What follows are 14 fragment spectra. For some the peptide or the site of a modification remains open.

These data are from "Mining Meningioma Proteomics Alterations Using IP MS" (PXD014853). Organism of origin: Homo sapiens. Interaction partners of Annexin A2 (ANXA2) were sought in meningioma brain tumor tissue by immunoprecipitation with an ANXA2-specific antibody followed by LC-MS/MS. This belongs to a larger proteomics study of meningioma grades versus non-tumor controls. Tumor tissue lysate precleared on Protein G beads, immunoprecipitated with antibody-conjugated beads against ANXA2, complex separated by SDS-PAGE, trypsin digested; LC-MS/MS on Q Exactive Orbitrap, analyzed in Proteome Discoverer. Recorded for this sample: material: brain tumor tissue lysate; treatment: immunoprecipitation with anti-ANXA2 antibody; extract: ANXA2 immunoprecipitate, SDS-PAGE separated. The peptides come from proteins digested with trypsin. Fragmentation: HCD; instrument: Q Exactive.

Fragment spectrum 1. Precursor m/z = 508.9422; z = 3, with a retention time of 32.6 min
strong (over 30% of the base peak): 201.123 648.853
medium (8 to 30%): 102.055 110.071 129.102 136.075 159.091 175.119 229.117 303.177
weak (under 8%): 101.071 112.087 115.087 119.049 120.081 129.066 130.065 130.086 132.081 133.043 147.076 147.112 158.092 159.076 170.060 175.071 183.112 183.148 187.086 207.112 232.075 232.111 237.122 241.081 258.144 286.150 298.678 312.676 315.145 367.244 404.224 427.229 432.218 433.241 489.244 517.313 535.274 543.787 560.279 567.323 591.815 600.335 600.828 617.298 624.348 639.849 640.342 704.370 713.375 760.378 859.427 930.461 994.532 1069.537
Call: VEPLRAE(cam)LQEGAR
ID confidence: possible
Not ruled out: VEPLRAELQE(cam)GAR, unlikely
The fragments leave the site open.
Precursor neutral mass: 1523.805 Da
Ions assigned, taking the likeliest candidate:
648.853  y11++
201.123  a2
102.055  imm. E
229.117  b2
175.119  y1
303.177  y3
640.342  b11++
101.071  imm. Q
713.375  y12++
930.461  y8
600.335  y10++
158.092  y1-NH3
432.218  y4
129.066  internal GA
543.787  y9++
560.279  y5
704.370  y12-H2O++
624.348  internal PLRAE(cam)
639.849  y11-H2O++
591.815  y10-NH3++
112.087  imm. R-NH3
367.244  internal PLR
1069.537  y9-NH3
286.150  y3-NH3
535.274  y9-NH3++
859.427  y7

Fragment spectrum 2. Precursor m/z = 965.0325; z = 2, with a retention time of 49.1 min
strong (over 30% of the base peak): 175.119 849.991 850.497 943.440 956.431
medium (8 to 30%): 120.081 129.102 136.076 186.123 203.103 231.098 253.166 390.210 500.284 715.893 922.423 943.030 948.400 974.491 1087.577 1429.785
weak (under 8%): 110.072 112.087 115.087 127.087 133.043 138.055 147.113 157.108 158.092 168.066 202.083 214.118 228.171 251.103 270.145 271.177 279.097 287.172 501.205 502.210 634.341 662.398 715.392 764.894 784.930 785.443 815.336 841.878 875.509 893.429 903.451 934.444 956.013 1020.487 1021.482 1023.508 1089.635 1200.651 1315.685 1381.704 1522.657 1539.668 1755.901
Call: TELRPGE(cam)TLNVNFLLR
ID confidence: likely
Precursor neutral mass: 1928.050 Da
Ions assigned:
850.497  y14++ iso1
849.991  y14++
175.119  y1
1429.785  y12
500.284  b4
231.098  b2
120.081  imm. F
203.103  a2
158.092  y1-NH3
271.177  y2-NH3
112.087  imm. R-NH3
764.894  b13++
634.341  b11++
715.392  y12++
956.013  parent-H2O++
1315.685  y11-NH3
1089.635  y9
1381.704  b12
662.398  y5
875.509  y7
157.108  y1-H2O
784.930  y13-NH3++

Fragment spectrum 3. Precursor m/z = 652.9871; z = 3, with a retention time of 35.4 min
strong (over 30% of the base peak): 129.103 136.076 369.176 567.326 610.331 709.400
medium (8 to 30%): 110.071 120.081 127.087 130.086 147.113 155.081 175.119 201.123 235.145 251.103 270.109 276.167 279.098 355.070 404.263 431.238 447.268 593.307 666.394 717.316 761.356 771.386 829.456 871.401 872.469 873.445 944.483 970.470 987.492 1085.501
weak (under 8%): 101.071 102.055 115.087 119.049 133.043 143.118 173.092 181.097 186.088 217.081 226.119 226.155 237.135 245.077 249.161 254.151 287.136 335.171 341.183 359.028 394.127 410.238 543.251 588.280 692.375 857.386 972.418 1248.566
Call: LDKAC(cam)EPGVDYVYK(carb)TR
ID confidence: probable
Precursor neutral mass: 1955.939 Da | Stretches of unproven order: L1-C5, E6-G8
Ions assigned:
610.331  y4
136.076  imm. Y
709.400  y5
369.176  internal PGVD
175.119  y1
1085.501  b10
251.103  internal DY-CO
987.492  y7
871.401  b8
593.307  y4-NH3
872.469  y6
447.268  y3
970.470  b9
276.167  y2
127.087  internal PG-CO
155.081  internal PG
279.098  internal DY
201.123  a2
133.043  imm. C(cam)
588.280  b5
254.151  internal PGV
692.375  y5-NH3
410.238  b4-H2O
1248.566  b11
102.055  imm. E
543.251  b10++
335.171  internal YK(carb)

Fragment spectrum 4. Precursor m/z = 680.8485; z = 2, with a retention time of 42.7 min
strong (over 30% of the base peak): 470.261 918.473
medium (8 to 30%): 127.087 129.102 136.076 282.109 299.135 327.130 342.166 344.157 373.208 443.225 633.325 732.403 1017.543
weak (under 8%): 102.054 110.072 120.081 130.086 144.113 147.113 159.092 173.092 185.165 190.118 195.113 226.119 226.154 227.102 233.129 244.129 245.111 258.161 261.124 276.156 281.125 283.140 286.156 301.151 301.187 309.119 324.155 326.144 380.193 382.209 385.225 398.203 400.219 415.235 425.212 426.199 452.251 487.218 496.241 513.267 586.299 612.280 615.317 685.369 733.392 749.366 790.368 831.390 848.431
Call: GDK(carb)VWVYPPEK
ID confidence: likely
Not ruled out: (carb)-GDKVWVYPPEK, unlikely
The fragments leave the site open.
Precursor neutral mass: 1359.682 Da
Ions assigned, taking the likeliest candidate:
470.261  y4
918.473  y7
129.102  y1-H2O
633.325  y5
344.157  b3
373.208  y3
327.130  b3-NH3
1017.543  y8
443.225  b4
136.076  imm. Y
286.156  internal VW
147.113  y1
452.251  y4-H2O
324.155  internal PPE
159.092  imm. W
130.086  y1-NH3
261.124  internal YP
102.054  imm. E
233.129  internal YP-CO
426.199  b4-NH3
425.212  b4-H2O
227.102  internal PE
612.280  b5-NH3
385.225  internal VWV
258.161  internal VW-CO
326.144  b3-H2O
615.317  y5-H2O
487.218  internal YPPE
276.156  y2
195.113  internal PP

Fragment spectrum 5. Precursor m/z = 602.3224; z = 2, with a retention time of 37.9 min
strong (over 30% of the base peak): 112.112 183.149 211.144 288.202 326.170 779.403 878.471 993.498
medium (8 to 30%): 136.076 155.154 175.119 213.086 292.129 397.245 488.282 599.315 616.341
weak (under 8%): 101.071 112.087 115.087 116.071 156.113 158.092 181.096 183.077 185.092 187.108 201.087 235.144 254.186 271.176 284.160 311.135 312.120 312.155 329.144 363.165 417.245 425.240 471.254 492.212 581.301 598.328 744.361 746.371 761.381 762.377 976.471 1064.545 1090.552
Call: (+26)-LADVYQAELR
ID confidence: likely
Precursor neutral mass: 1202.630 Da
Ions assigned:
326.170  b3
779.403  y6
183.149  a2
993.498  y8
211.144  b2
112.112  a1
878.471  y7
288.202  y2
616.341  y5
175.119  y1
488.282  y4
136.076  imm. Y
397.245  a4
292.129  internal YQ
599.315  y5-NH3
598.328  y5-H2O
425.240  b4
158.092  y1-NH3
271.176  y2-NH3
976.471  y8-NH3
417.245  y3
363.165  internal YQA
1064.545  y9
329.144  internal QAE
471.254  y4-NH3
101.071  imm. Q
762.377  y6-NH3
492.212  internal YQAE
112.087  imm. R-NH3
183.077  internal AE-H2O
311.135  internal QAE-H2O
201.087  internal AE

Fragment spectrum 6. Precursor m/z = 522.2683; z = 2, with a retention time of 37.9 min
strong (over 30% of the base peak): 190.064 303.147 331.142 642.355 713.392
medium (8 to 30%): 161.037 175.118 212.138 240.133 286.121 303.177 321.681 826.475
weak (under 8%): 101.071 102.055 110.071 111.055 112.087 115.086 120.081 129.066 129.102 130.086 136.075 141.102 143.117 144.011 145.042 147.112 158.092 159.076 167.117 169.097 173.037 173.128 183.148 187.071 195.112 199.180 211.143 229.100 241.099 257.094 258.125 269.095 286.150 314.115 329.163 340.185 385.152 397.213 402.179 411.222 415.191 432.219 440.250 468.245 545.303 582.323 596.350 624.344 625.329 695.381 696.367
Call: (cam)-C(cam)LAPLEGAR
ID confidence: likely
Precursor neutral mass: 1042.522 Da
Ions assigned:
642.355  y6
303.147  a2
713.392  y7
190.064  a1
331.142  b2
303.177  y3
826.475  y8
175.118  y1
321.681  y6++
432.219  y4
545.303  y5
101.071  internal GA-CO
183.148  internal PL-CO
625.329  y6-NH3
696.367  y7-NH3
211.143  internal PL
340.185  internal PLE
402.179  b3
695.381  y7-H2O
158.092  y1-NH3
468.245  internal PLEGA
415.191  y4-NH3
624.344  y6-H2O
169.097  internal AP
411.222  internal APLE
141.102  internal AP-CO
187.071  internal EG
112.087  imm. R-NH3
286.150  y3-NH3
102.055  imm. E
159.076  internal EG-CO
129.066  internal GA

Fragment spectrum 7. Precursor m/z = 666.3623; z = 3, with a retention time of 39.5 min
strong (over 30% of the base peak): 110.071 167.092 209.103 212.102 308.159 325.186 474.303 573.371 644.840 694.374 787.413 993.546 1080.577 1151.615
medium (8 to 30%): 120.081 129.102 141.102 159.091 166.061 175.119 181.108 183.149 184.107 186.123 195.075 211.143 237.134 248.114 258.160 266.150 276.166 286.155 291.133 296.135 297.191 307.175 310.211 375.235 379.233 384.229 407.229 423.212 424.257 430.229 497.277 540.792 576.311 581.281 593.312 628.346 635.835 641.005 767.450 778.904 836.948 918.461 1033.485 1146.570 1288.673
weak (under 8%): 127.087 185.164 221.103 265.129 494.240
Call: NPLVWVHASPEH(cam)VVVTR
ID confidence: probable
Precursor neutral mass: 1996.065 Da | Stretches of unproven order: P10-E11
Ions assigned:
644.840  y11++
325.186  b3
993.546  y8
1080.577  y9
110.071  imm. H
308.159  b3-NH3
1151.615  y10
212.102  b2
209.103  internal HA
474.303  y4
787.413  y13++
573.371  y5
694.374  y12++
576.311  y10++
497.277  y8++
540.792  y9++
423.212  internal WVH
767.450  y6
836.948  y14++
237.134  internal VH
384.229  y6++
211.143  internal PL
635.835  y11-H2O++
175.119  y1
307.175  b3-H2O
424.257  b4
159.091  imm. W
286.155  internal VW
195.075  b2-NH3
407.229  b4-NH3
183.149  internal PL-CO
1288.673  y11
258.160  internal VW-CO
296.135  internal HAS
184.107  a2
593.312  b5-NH3
310.211  internal PLV
375.235  y3
628.346  y16+++
181.108  internal HA-CO
297.191  a3
276.166  y2
778.904  y13-NH3++

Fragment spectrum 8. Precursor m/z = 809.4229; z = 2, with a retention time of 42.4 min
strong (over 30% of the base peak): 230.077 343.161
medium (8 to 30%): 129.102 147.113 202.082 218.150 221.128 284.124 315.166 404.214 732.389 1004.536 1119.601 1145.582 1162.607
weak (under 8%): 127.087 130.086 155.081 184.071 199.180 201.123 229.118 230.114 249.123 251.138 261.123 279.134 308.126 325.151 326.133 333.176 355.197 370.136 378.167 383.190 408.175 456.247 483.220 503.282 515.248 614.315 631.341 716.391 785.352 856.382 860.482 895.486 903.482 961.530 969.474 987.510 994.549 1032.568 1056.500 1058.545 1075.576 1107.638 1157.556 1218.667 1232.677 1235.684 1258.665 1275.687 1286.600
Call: NDLISATK(carb)TQVADAK
ID confidence: probable
Precursor neutral mass: 1616.831 Da | Stretches of unproven order: N1-D2
Ions assigned:
343.161  b3
230.077  b2
1162.607  y11
732.389  y7
315.166  a3
218.150  y2
1145.582  y11-NH3
147.113  y1
404.214  y4
129.102  y1-H2O
202.082  a2
1004.536  y9
503.282  y5
333.176  y3
326.133  b3-NH3
456.247  b4
1075.576  y10
631.341  y6
325.151  b3-H2O
130.086  y1-NH3
987.510  b9
201.123  y2-NH3
1058.545  y10-NH3
614.315  b6
1275.687  y12
903.482  y8
229.118  internal DL
230.114  internal TQ
1258.665  y12-NH3

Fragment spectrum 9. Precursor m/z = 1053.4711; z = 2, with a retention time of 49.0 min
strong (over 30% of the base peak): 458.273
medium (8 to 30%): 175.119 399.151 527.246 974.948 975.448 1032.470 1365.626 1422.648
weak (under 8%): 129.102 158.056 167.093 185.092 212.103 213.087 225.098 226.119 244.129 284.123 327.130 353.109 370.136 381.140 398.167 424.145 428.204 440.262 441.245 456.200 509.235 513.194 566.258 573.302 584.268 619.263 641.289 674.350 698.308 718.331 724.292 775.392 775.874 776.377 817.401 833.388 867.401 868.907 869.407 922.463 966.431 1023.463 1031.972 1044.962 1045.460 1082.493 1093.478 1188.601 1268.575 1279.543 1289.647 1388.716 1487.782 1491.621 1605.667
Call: (carb)-NPDADKGPWC(cam)FTTDPSVR
ID confidence: probable
Precursor neutral mass: 2104.928 Da | Stretches of unproven order: P2-D3, P15-V17
Ions assigned:
458.273  y4
975.448  y17++ iso1
1422.648  y12
399.151  internal PDAD
527.246  internal PDADK
974.948  y17++
1365.626  y11
175.119  y1
776.377  y13++ iso1
1045.460  parent-NH3++ iso1
284.123  internal PDA
775.874  y13++
775.392  y7
1044.962  parent-NH3++
213.087  internal PD
1082.493  y9
441.245  y4-NH3
922.463  y8
353.109  b3-NH3
869.407  y15++ iso1
584.268  internal PDADKG
868.907  y15++
440.262  y4-H2O
158.056  b1
674.350  y6
424.145  b4-NH3
573.302  y5
185.092  internal PS
244.129  internal DK
370.136  b3
833.388  y14++
724.292  b7-NH3
1268.575  y10

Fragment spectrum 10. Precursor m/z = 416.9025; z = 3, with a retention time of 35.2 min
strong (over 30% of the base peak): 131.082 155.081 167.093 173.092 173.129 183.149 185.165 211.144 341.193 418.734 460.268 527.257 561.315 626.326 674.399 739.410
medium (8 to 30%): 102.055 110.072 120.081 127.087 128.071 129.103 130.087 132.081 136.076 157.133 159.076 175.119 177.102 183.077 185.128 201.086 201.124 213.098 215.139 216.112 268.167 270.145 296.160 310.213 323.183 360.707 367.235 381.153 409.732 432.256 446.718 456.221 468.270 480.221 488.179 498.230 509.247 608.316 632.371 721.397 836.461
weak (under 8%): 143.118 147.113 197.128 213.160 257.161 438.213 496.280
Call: EALVPLVADH(cam)K
ID confidence: likely
Precursor neutral mass: 1247.686 Da
Ions assigned:
626.326  y5
418.734  y7++
341.193  y2
527.257  y4
739.410  y6
173.092  a2
129.103  y1-H2O
836.461  y7
608.316  y5-H2O
183.077  b2-H2O
296.160  b3-H2O
509.247  y4-H2O
102.055  a1
323.183  y2-H2O
409.732  y7-H2O++
310.213  internal LVP
721.397  y6-H2O
456.221  y3
468.270  y8++
110.072  imm. H
480.221  internal VADH(cam)
201.086  b2
381.153  internal ADH(cam)
130.087  y1-NH3
147.113  y1
496.280  internal PLVAD
438.213  y3-H2O

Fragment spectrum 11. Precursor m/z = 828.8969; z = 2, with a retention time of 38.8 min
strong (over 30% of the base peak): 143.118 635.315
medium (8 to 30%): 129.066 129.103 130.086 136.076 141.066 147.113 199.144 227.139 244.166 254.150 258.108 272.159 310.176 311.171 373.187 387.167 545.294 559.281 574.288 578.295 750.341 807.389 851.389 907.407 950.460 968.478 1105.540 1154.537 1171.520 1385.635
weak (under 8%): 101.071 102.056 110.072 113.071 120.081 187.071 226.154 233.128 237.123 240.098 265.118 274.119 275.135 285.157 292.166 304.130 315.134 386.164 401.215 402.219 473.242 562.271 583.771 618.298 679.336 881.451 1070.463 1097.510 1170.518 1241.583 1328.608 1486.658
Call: (cam)-LTGSSGFVTDGPGNYK
ID confidence: likely
Precursor neutral mass: 1655.779 Da
Ions assigned:
143.118  a1
635.315  y6
851.389  y8
136.076  imm. Y
310.176  y2
129.103  y1-H2O
147.113  y1
1385.635  y14
311.171  b3-H2O
272.159  b2
950.460  y9
750.341  y7
1154.537  y11
244.166  a2
254.150  b2-H2O
578.295  y5
130.086  y1-NH3
1241.583  y12
120.081  imm. F
292.166  y2-H2O
1328.608  y13

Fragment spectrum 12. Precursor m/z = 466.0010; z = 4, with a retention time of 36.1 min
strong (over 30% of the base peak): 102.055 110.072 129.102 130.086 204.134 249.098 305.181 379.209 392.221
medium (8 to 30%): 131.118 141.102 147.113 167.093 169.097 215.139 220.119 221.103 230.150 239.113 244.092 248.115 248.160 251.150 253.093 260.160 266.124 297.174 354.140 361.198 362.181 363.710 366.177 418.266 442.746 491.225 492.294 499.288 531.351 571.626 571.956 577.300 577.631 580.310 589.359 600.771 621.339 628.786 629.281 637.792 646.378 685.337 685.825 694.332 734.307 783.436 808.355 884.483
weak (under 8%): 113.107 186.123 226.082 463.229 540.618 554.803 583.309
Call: LQHLENELTHD(cam)IITK
ID confidence: unlikely
Not ruled out: LQHLENELTH(cam)DIITK, unlikely
The fragments leave the site open.
Precursor neutral mass: 1859.975 Da
Ions assigned, taking the likeliest candidate:
110.072  imm. H
379.209  b3
129.102  y1-H2O
102.055  imm. E
130.086  y1-NH3
392.221  y6++
248.160  y2
147.113  y1
221.103  internal TH-H2O
442.746  y7++
362.181  b3-NH3
646.378  y5
783.436  y6
215.139  internal LT
621.339  b5
884.483  y7
694.332  b11++
244.092  internal EN
251.150  internal HL
230.150  y2-H2O
239.113  internal TH
361.198  b3-H2O
685.825  b11-NH3++
492.294  b4
266.124  internal QH
499.288  y8++
583.309  y14+++
554.803  y9-H2O++
226.082  internal EN-H2O
463.229  b11+++
540.618  y13+++

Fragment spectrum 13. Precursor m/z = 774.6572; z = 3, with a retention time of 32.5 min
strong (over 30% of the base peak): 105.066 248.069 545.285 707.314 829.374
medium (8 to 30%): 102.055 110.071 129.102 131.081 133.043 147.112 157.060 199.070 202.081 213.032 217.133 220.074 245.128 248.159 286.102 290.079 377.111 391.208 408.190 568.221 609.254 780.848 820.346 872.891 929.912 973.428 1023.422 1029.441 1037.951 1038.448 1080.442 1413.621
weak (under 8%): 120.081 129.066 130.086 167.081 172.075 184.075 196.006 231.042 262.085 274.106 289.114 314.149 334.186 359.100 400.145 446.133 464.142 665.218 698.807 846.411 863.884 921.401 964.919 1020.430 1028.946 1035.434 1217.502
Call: SC(cam)ESNSPFPVH(cam)PGTAEC(cam)C(cam)TK
ID confidence: possible
Not ruled out: SC(cam)ESNSPFPVHPGTAE(cam)C(cam)C(cam)TK, unlikely
The fragments leave the site open.
Precursor neutral mass: 2320.950 Da
Ions assigned, taking the likeliest candidate:
707.314  y12++
248.069  b2
829.374  y14++
545.285  internal PVH(cam)PG
377.111  b3
872.891  y15++
973.428  y17++
220.074  a2
102.055  imm. E
780.848  y13++
1023.422  y9
217.133  internal PF-CO
568.221  y4
1038.448  y18++ iso1
1413.621  y12
609.254  y10++
133.043  imm. C(cam)
1029.441  y18-NH3++
248.159  y2
245.128  internal PF
391.208  internal PVH(cam)
290.079  internal C(cam)E
129.102  y1-H2O
110.071  imm. H
1037.951  y18++
202.081  internal SN
408.190  y3
147.112  y1
929.912  y16++
1028.946  y18-H2O++
921.401  y16-NH3++
1217.502  y10
964.919  y17-NH3++
130.086  y1-NH3
863.884  y15-H2O++
289.114  internal SNS
120.081  imm. F
262.085  internal C(cam)T
665.218  b6
464.142  b4
359.100  b3-H2O
446.133  b4-H2O

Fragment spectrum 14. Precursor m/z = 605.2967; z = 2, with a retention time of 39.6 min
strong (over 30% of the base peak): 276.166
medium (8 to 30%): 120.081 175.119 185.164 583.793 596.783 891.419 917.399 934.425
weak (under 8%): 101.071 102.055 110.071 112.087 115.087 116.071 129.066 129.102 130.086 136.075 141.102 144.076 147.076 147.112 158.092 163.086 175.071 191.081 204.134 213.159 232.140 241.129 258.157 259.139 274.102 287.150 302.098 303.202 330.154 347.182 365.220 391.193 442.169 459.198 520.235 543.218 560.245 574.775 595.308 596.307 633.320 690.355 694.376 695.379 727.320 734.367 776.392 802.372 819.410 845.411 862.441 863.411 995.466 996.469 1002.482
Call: (carb)-FRETLEDTR
ID confidence: probable
Precursor neutral mass: 1208.579 Da | Stretches of unproven order: none
Ions assigned:
276.166  y2
917.399  b7-NH3
934.425  b7
596.783  parent-NH3++
120.081  imm. F
175.119  y1
863.411  y7
259.139  y2-NH3
158.092  y1-NH3
734.367  y6
102.055  imm. E
163.086  a1
802.372  b6-NH3
391.193  y3
112.087  imm. R-NH3
347.182  b2
633.320  y5
520.235  y4
690.355  b5
459.198  b3-NH3
258.157  y2-H2O
191.081  b1
1002.482  y8-NH3
330.154  b2-NH3
560.245  b4-NH3